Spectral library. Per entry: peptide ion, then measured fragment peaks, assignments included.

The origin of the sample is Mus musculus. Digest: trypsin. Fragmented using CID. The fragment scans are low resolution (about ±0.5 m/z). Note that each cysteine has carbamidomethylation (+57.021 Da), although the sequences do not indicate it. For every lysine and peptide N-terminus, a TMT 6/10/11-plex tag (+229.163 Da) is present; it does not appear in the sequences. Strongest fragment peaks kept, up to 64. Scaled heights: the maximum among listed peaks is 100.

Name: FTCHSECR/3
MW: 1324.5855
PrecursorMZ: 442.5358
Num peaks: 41
335.17 10 y2
342.59 2
344.67 6 y5^2
346.59 1
354.98 1
373.48 1
374.22 17
388.27 13 b4^2
390.44 2
395.33 3
396.81 1
406.12 3
407.41 6
409.17 17
410.20 43
412.20 5
416.21 7
417.71 2
421.18 3
421.98 1
422.75 2
424.81 3
427.86 2
428.84 1
431.44 12 b5^2
433.38 4
436.54 100 prec-H2O^3
437.50 4
464.07 5 y3
464.99 1 y3+i
478.16 2
487.20 5
495.22 2
496.20 7 b6^2
546.98 1
551.07 21 y4
552.08 5 y4+i
585.03 5
638.07 8 b3
639.02 3 b3+i
688.06 3 y5
Probability: 0.98

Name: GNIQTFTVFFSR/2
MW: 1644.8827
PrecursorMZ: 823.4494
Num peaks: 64
376.20 15
401.05 10 b2
486.02 18 a3
487.17 24
496.11 11 b3-H2O
514.15 17 b3
536.58 12
556.00 14 y4
598.23 12
607.62 12
623.34 16 y10^2
642.12 20 b4
643.13 11 b4+i
727.52 14
743.22 10 b5
752.17 10
756.14 19 y6
759.53 16
765.75 11
767.17 13
777.66 16
781.12 10
787.51 32
788.46 33
792.97 27
796.98 37
798.89 19
799.97 14
801.17 29
802.08 36
805.25 17
808.15 34
809.22 36
810.17 16
811.70 28
814.41 100 prec-H2O^2
836.47 14
847.83 14
858.86 12
885.34 18 y7-H2O
890.14 12 b6
895.23 12
901.19 12
903.18 13 y7
903.88 15
908.94 16
925.46 10
929.95 13
934.30 10
935.10 22
940.27 10
944.39 12
955.15 10
961.72 11
991.03 17
1004.39 16 y8
1090.02 17
1091.00 27
1132.35 17 y9
1237.51 14 b9
1488.47 15
1489.48 13
1490.44 14
1491.47 12
Probability: 0.99

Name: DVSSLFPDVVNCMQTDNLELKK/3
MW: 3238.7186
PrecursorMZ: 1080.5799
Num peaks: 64
376.25 12 y1
424.25 11
444.20 11 b2
602.02 58 y6^2
703.28 14 a5
710.24 11
713.19 16 b5-H2O
716.10 15
731.20 38 b5
732.21 20 b5+i
733.12 18
734.31 13
781.96 11 b12^2
846.31 18 y3
878.27 94 b6
879.42 22 b6+i
919.74 23 y11^2
949.38 17
967.39 61 y12-H2O^2
975.20 19 b7 or y4
976.11 20
977.05 44
987.89 15
1011.06 12
1026.24 18 y13^2
1028.00 11
1029.00 15
1034.50 13
1038.41 12
1044.83 33
1052.07 12
1054.33 17
1056.24 10
1059.59 28
1063.13 24
1065.54 33
1066.87 19
1068.95 31
1070.00 12
1074.66 16 prec-H2O^3
1090.42 34 b8
1173.43 12
1181.71 100 y16^2
1182.59 30
1189.35 19 b9
1190.44 13 b9+i
1199.44 15
1202.49 21 y6
1246.72 11
1255.60 73 y17^2
1288.55 13 b10
1289.65 11 b10+i
1290.97 12
1398.80 40 y20^2
1418.56 12 y8
1432.84 42 b21^2
1448.63 13 y21^2
1505.93 14
1506.70 12
1534.49 16
1542.02 56
1542.96 20
1543.77 30
1952.80 10
Probability: 0.99

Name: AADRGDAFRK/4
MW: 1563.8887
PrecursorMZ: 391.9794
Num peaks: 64
229.24 1
230.26 29
231.22 2
258.39 3
301.16 2 b1
308.37 1
313.26 3
322.42 5
329.20 2
330.27 1
332.00 2
333.35 1
339.67 4
340.45 1
341.21 2
342.22 2
343.67 3
354.66 4
357.41 2
359.17 2
360.28 46 y7^3
361.29 10
365.59 2
370.50 2
372.30 6 b2
373.11 3
373.97 3
375.91 53 y4^2 or y1
377.30 15
378.50 1
380.62 1
381.42 2
382.77 4
383.52 2
386.02 4
387.64 6
397.58 3
399.89 1
402.70 4
403.31 100
404.33 1
407.65 1
408.34 37 b6^2
433.43 2
443.84 10 b7^2
445.96 3
461.85 14 y6^2
464.02 2
465.11 1
469.84 18
470.79 17
479.72 3
486.24 1
487.24 17 b3
488.18 2 b3+i
489.18 1
502.82 2
509.96 1
515.29 2
516.25 2
517.31 9 b8^2
525.87 3
527.36 1
531.14 1
Probability: 0.99